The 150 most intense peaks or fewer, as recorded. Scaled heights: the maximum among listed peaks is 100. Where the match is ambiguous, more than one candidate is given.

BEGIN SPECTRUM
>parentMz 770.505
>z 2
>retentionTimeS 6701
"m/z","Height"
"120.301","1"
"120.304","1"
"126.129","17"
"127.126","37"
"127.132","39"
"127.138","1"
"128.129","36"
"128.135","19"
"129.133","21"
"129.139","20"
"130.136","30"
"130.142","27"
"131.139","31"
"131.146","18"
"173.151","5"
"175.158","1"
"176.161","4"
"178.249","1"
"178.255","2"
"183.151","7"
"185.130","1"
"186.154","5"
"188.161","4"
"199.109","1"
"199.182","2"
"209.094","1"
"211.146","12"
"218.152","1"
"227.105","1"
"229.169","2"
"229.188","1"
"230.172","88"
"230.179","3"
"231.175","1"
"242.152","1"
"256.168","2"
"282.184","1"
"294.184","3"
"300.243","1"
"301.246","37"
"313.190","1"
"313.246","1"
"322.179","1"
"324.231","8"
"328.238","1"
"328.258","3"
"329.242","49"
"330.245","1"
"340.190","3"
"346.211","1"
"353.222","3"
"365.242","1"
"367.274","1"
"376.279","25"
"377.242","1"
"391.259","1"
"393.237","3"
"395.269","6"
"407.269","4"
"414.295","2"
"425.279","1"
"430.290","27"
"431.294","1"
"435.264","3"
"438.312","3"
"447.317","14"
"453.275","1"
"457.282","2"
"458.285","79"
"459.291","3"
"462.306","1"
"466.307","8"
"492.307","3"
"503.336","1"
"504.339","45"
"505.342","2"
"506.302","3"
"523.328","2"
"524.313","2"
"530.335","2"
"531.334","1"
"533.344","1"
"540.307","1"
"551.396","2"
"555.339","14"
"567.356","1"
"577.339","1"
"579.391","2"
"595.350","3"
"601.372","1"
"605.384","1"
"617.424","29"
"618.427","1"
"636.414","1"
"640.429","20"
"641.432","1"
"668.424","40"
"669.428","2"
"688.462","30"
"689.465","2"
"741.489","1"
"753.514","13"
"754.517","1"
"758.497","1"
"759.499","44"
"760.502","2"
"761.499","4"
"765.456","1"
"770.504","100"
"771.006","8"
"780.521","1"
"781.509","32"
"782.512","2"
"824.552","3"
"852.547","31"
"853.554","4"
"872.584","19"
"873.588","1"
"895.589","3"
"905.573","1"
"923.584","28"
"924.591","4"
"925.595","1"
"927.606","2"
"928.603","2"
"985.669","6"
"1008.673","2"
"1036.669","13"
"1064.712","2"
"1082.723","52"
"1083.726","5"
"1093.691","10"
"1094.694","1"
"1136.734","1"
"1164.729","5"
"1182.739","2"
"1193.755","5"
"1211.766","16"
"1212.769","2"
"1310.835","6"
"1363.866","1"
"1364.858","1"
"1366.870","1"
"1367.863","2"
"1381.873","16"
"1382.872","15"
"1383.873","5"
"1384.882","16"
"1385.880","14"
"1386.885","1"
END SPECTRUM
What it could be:
* [TMT6plex]-VEPLIAALGAK[TMT6plex] 99%
Elemental formula: C66[13C]8H128N14[15N]2O18; Calculated monoisotopic mass: 1538.9802 Da; Bond coverage: 10 of 10; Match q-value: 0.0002; From protein: Sulfite reductase, dissimilatory-type beta subunit (Dhaf_0253, B8G0Q2); Species: Desulfitobacterium hafniense; Precursor neutral mass: 1538.995 Da
Annotated peaks: 376.279 [y1 +K[TMT6plex]]; 447.317 [y2 +A]; 504.339 [y3 +G]; 617.424 [y4 +L]; 688.462 [y5 +A]; 759.499 [y6 +A]; 872.584 [y7 +I]; 985.669 [y8 +L]; 1082.723 [y9 +P]; 1211.766 [y10 +E]; 329.242 [b1 +[TMT6plex]-V]; 458.285 [b2 +E]; 555.339 [b3 +P]; 668.424 [b4 +L]; 781.509 [b5 +I]; 852.547 [b6 +A]; 923.584 [b7 +A]; 1036.669 [b8 +L]; 1093.691 [b9 +G]; 1164.729 [b10 +A]; 1193.755 [y10-H2O]; 905.573 [b7-H2O]; 301.246 [a1]; 430.290 [a2]; 640.429 [a4]; 753.514 [a5]; 824.552 [a6]; 895.589 [a7]; 1008.673 [a8]; 1136.734 [a10]; 761.499 [p-H2O^2+]; 770.504 [p^2+]; 183.151 [int PL-CO]; 185.130 [int IA]; 199.109 [int EP-CO]; 209.094 [int EP-H2O]; 211.146 [int PL]; 227.105 [int EP]; 242.152 [int ALG]; 256.168 [int IAA]; 313.190 [int AALG]; 322.179 [int EPL-H2O]; 324.231 [int PLI]; 340.190 [int EPL]; 395.269 [int PLIA]; 453.275 [int EPLI]; 466.307 [int PLIAA]; 579.391 [int PLIAAL]; 230.172 [cleaved tag]; 126.129 [reporter]; 127.126 [reporter]; 127.132 [reporter]; 127.138 [reporter]; 128.129 [reporter]; 128.135 [reporter]; 129.133 [reporter]; 129.139 [reporter]; 130.136 [reporter]; 130.142 [reporter]; 131.139 [reporter]; 131.146 [reporter]; 231.175 [cleaved tag isotope]; 330.245 [b1 isotope]; 431.294 [a2 isotope]; 459.291 [b2 isotope]; 505.342 [y3 isotope]; 618.427 [y4 isotope]; 641.432 [a4 isotope]; 669.428 [b4 isotope]; 689.465 [y5 isotope]; 754.517 [a5 isotope]; 760.502 [y6 isotope]; 771.006 [p^2+ isotope]; 782.512 [b5 isotope]; 853.554 [b6 isotope]; 873.588 [y7 isotope]; 924.591 [b7 isotope]; 925.595 [b7 2nd isotope]; 1083.726 [y9 isotope]; 1094.694 [b9 isotope]; 1212.769 [y10 isotope]

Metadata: The sample material stems from Desulfitobacterium hafniense DCB-2. Sample details: strain: DCB-2; material: cells; extract: OFF-Gel peptide fraction; fraction: 07. Digestion was done with trypsin. Spectra were recorded on Orbitrap Fusion Lumos using HCD fragmentation.